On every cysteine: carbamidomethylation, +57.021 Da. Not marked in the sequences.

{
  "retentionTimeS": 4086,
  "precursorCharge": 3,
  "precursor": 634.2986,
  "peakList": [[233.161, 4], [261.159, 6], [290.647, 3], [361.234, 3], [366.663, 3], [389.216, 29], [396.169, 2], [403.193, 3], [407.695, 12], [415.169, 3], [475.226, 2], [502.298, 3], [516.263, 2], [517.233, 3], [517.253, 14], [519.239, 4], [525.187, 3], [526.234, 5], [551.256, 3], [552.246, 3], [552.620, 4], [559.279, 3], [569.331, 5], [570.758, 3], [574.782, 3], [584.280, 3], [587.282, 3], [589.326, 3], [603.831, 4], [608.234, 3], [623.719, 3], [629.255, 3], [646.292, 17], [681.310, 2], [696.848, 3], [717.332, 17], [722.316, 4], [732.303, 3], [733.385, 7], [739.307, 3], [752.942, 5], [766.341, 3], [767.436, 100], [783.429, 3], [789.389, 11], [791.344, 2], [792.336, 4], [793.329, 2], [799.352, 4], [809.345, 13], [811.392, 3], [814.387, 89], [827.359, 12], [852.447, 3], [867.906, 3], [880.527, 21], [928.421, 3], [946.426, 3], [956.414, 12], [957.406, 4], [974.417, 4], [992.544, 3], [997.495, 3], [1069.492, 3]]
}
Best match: QATFEYSFIPAEPMGGR
Confidence in the match: 90%
Formula: C86H125N21O26S; Calculated monoisotopic mass: 1899.8825 Da; Mass error: -4.5 ppm; Share of listed intensity explained: 40%; Backbone bonds with an ion: 6 of 16; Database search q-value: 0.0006; Stretches of unproven order: Q1-S7, P13-R17
Identified fragments:
  407.695 y8++
  517.253 y5
  526.234 internal-PAEPM
  646.292 y6
  717.332 y7
  722.316 b6-H2O
  809.345 b7-H2O
  814.387 y8
  827.359 b7
  946.426 a8
  956.414 b8-H2O
  957.406 b8-NH3
  974.417 b8
  1069.492 b9-H2O

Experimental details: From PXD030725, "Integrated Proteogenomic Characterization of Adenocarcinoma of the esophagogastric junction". Sample from Homo sapiens. Conditions of this sample: material: esophagogastric junction tissue. The protease here was trypsin. MS/MS acquired on autoflex.